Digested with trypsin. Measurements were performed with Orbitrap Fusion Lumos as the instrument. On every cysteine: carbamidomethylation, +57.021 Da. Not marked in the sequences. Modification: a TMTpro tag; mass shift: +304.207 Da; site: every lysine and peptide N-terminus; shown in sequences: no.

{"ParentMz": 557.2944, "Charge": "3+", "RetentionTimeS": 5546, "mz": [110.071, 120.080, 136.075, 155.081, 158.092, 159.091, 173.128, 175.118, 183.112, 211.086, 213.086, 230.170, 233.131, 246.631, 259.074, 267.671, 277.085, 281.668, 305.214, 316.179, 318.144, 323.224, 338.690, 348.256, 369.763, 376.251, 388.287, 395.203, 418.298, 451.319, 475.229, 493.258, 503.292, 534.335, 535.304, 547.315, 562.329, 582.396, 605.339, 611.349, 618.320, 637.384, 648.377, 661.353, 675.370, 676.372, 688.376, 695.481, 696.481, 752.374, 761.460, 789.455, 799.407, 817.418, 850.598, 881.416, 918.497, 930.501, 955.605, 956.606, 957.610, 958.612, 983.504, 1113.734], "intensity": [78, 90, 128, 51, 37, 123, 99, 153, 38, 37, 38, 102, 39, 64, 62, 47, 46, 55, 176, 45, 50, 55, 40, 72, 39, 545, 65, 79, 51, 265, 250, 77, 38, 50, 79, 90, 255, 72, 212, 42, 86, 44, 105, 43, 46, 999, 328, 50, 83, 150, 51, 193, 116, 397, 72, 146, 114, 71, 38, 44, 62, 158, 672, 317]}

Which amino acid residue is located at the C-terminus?
Arginine, i.e. R.

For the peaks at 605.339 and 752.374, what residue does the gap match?
The interval measures 147.035 and matches methionine (M) with oxidation, residue mass 147.035.

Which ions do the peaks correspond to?
b3 = 676.372, b1 = 376.251, y7-64 = 817.418, y6-64 = 688.376, b2 = 562.329, y4-17 = 475.229, y5 = 605.339, b4 = 789.455, tag ion = 305.214, y1 = 175.118, y6 = 752.374, y7 = 881.416, Y immonium = 136.075, W immonium = 159.091, b5 = 918.497, a3 = 648.377, y3 = 395.203, a1 = 348.256, y8-64 = 930.501, y4^2 = 246.631, internal EM(ox)-18 = 259.074, a4 = 761.460, internal PG = 155.081, internal PGY = 318.144, a2 = 534.335, internal EM(ox) = 277.085, y1-17 = 158.092

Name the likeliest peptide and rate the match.
AWNIEM(ox)LPGYR [0.99]

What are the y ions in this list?
y1, y3, y4, y5, y6 and y7.